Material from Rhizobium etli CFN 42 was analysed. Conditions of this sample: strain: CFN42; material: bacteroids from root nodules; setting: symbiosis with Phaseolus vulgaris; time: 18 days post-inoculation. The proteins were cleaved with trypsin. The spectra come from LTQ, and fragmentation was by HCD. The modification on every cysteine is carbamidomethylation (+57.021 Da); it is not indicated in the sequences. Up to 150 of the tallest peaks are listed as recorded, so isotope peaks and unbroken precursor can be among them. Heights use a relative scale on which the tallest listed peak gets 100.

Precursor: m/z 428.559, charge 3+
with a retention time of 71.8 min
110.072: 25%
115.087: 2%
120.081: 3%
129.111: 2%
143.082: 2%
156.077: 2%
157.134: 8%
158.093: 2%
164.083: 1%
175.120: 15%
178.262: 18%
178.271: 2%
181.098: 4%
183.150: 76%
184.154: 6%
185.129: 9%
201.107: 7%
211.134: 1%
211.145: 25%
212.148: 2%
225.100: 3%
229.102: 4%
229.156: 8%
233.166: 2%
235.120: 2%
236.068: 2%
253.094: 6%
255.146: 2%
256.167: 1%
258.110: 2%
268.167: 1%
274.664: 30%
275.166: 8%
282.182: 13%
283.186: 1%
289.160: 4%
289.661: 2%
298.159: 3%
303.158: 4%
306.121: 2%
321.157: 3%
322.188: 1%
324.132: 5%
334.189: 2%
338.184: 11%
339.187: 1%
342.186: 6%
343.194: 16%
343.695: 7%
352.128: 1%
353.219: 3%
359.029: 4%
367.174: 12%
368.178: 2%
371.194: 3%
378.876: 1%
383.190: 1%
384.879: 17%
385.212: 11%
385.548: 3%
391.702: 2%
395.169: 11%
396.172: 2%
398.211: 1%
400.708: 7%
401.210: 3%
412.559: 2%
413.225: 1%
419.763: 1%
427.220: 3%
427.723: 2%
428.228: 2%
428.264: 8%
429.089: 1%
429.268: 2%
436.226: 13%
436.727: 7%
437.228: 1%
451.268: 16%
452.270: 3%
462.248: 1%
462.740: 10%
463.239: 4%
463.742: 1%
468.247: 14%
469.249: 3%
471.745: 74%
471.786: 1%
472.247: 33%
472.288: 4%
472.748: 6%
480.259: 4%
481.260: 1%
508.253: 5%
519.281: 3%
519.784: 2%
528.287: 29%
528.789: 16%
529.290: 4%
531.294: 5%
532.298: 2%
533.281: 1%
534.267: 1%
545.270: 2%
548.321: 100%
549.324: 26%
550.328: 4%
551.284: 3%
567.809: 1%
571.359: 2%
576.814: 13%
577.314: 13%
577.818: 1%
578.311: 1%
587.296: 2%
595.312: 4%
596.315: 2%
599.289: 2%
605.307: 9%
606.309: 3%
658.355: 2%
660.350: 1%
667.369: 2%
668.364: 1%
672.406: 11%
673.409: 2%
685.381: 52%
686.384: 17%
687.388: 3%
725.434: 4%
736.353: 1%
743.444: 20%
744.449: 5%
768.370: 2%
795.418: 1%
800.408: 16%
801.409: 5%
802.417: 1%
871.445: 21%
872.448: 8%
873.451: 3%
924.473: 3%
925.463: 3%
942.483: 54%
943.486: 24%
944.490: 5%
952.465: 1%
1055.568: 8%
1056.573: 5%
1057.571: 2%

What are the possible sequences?
MPIAADHPLYR
Match confidence: near certain, 99%

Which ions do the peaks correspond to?
110.072 imm H, 115.087 internal-AA-CO, 143.082 internal-AA, 157.134 internal-IA-CO, 158.093 y1-NH3, 175.120 y1, 183.150 internal-PI-CO, 184.154 internal-PI-CO 13C, 185.129 internal-IA, 201.107 a2, 211.145 internal-PI, 212.148 internal-PI 13C, 225.100 internal-DH-CO, 229.102 b2, 235.120 internal-HP, 253.094 internal-DH, 256.167 internal-IAA, 258.110 internal-AAD, 274.664 y4++, 275.166 y4++ 13C, 282.182 internal-PIA, 283.186 internal-PIA 13C, 321.157 y2-NH3, 324.132 internal-ADH, 338.184 y2, 339.187 y2 13C, 342.186 b3, 343.194 y5++, 343.695 y5++ 13C, 353.219 internal-PIAA, 371.194 internal-IAAD, 384.879 y10+++, 385.212 y10+++ 13C, 385.548 y10+++ 13C2, 391.702 y6-H2O++, 395.169 internal-AADH, 396.172 internal-AADH 13C, 400.708 y6++, 401.210 y6++ 13C, 413.225 b4, 436.226 y7++, 436.727 y7++ 13C, 437.228 y7++ 13C2, 451.268 y3, 452.270 y3 13C, 462.740 y8-H2O++, 463.239 y8-H2O++ 13C, 463.742 y8-H2O++ 13C2, 468.247 internal-PIAAD, 469.249 internal-PIAAD 13C, 471.745 y8++, 472.247 y8++ 13C, 472.748 y8++ 13C2, 519.281 y9-H2O++, 519.784 y9-H2O++ 13C, 528.287 y9++, 528.789 y9++ 13C, 529.290 y9++ 13C2, 531.294 y4-NH3, 532.298 y4-NH3 13C, 548.321 y4, 549.324 y4 13C, 550.328 y4 13C2, 567.809 y10-H2O++, 576.814 y10++, 577.314 y10++ 13C, 577.818 y10++ 13C2, 599.289 b6, 605.307 internal-PIAADH, 606.309 internal-PIAADH 13C, 685.381 y5, 686.384 y5 13C, 687.388 y5 13C2, 736.353 b7, 800.408 y6, 801.409 y6 13C, 802.417 y6 13C2, 871.445 y7, 872.448 y7 13C, 873.451 y7 13C2, 924.473 y8-H2O, 925.463 y8-NH3, 942.483 y8, 943.486 y8 13C, 944.490 y8 13C2, 1055.568 y9, 1056.573 y9 13C, 1057.571 y9 13C2